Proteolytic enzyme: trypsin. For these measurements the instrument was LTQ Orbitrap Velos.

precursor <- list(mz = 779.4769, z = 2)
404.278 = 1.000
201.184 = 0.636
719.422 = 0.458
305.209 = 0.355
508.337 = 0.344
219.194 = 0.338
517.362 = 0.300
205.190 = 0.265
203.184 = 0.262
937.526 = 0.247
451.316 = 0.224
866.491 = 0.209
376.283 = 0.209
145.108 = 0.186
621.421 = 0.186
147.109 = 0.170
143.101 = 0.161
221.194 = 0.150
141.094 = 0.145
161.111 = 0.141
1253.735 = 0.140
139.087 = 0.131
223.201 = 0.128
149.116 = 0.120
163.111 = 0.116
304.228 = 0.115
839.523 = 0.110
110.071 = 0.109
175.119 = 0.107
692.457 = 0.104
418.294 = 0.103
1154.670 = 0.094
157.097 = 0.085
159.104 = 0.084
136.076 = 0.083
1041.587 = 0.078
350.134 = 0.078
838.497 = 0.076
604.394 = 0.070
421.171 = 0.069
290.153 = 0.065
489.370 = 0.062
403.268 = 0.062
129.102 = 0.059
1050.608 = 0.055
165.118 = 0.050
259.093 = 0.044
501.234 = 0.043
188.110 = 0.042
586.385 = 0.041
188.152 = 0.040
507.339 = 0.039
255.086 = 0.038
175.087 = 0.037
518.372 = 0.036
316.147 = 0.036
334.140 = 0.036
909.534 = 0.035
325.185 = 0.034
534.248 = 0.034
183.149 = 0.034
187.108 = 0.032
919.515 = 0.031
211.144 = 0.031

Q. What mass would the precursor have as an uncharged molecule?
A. Take the m/z, subtract 1.00728, multiply what remains by 2, and you get 1556.939 Da.

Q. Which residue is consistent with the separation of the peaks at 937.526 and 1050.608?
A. The distance between the peaks is 113.082, which fits the residue mass of leucine or isoleucine (L/I), 113.084.

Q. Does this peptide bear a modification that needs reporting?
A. Modified: yes (an iTRAQ 8-plex tag on the N-terminus and an iTRAQ 8-plex tag on K9).

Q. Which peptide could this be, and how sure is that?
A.
#1 [iTRAQ8plex]-VLSDFALGK[iTRAQ8plex] [confident]

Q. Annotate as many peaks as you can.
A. 404.278 (b1) | 719.422 (b4) | 305.209 (cleaved tag) | 508.337 (y2) | 517.362 (b2) | 937.526 (b6) | 451.316 (y1) | 866.491 (b5) | 376.283 (a1) | 621.421 (y3) | 839.523 (y5) | 692.457 (y4) | 1154.670 (y8) | 1041.587 (y7) | 350.134 (int(SDF)) | 838.497 (a5) | 604.394 (b3) | 421.171 (int(SDFA)) | 489.370 (a2) | 1050.608 (b7) | 586.385 (b3-H2O) | 316.147 (int(LSD)) | 334.140 (int(DFA)) | 909.534 (a6) | 919.515 (b6-H2O)

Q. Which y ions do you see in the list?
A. y1, y2, y3, y4, y5, y7 and y8.

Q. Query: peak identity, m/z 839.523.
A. m/z 839.523 corresponds to y5, i.e. the last 5 residues (FALGK), charge 1+.